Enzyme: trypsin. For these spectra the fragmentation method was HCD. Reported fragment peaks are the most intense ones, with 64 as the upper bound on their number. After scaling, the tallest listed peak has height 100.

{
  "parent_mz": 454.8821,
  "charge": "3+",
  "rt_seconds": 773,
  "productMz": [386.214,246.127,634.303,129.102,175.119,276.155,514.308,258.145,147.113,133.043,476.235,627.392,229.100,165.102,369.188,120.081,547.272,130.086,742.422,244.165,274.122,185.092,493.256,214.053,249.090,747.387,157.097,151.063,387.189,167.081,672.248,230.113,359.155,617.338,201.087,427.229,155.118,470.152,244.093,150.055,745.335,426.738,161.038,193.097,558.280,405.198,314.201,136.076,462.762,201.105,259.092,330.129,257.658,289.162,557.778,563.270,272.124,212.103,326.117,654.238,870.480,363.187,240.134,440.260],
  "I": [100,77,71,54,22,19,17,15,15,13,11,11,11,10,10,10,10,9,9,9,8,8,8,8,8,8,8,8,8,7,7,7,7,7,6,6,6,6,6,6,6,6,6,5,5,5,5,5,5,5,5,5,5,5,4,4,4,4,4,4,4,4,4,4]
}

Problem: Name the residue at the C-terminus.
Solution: R = arginine.

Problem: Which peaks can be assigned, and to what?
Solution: y1+ at 175.12, b2-CH4SO+ at 185.09, b2+ at 249.09, y4++ at 257.66, y2+ at 289.16, y5++ at 314.20, y3-NH3+ at 369.19, y3+ at 386.21, y7-H2O++ at 426.74, y7-NH3++ at 427.23, y8++ at 493.26, y4+ at 514.31, y9++ at 557.78, y9++ iso1 at 558.28, y5+ at 627.39, b6-CH4SO+ at 672.25, y6+ at 742.42, y7+ at 870.48

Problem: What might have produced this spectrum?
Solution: TM(+15.99)EDQDLKPNR
Assignment confidence: 99%
Competing matches: nothing close

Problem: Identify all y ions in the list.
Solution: y1, y2, y3, y4, y5, y6, y7, y8 and y9.

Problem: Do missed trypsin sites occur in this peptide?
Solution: Zero.

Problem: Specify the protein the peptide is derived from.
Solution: General transcription factor IIH subunit 2-like protein (GTF2H2C, Q6P1K8), residues 70 to 80 (other genes whose proteins hold it: 1).

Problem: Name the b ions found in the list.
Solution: b2.